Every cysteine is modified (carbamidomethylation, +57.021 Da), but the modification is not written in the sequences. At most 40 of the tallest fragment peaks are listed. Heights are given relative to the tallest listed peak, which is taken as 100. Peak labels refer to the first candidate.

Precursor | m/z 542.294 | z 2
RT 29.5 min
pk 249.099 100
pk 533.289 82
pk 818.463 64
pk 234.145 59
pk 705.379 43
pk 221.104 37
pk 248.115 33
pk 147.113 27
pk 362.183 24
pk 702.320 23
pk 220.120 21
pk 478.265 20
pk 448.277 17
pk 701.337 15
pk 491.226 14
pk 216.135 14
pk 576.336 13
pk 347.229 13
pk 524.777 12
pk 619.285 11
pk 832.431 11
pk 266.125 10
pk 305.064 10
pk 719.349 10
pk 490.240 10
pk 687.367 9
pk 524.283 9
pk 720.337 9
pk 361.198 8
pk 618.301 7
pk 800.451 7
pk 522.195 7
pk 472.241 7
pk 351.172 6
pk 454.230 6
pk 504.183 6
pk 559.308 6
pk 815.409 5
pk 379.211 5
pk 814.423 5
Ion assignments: 147.113: y(1) +K, 576.336: y(5), 705.379: y(6) +E, 818.463: y(7) +I, 478.265: y(8)^2 +H, 266.125: b(2) +QH, 379.211: b(3) +I, 559.308: y(5)-NH3, 687.367: y(6)-H2O, 800.451: y(7)-H2O, 248.115: b(2)-H2O, 249.099: b(2)-NH3, 361.198: b(3)-H2O, 362.183: b(3)-NH3, 490.240: b(4)-H2O, 491.226: b(4)-NH3, 533.289: parent-H2O^2
Top hit: QHIEAKTEK
ID confidence: favoured, 65%
Runners-up: QHIAEKTEK, outside chance, 10%
Precursor neutral mass: 1082.573 Da

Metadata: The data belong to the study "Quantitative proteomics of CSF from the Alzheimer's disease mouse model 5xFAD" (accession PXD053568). Sample organism: Mus musculus. Sample details: material: cerebrospinal fluid. Digestion: trypsin. Fragmentation: HCD; instrument: Q Exactive HF.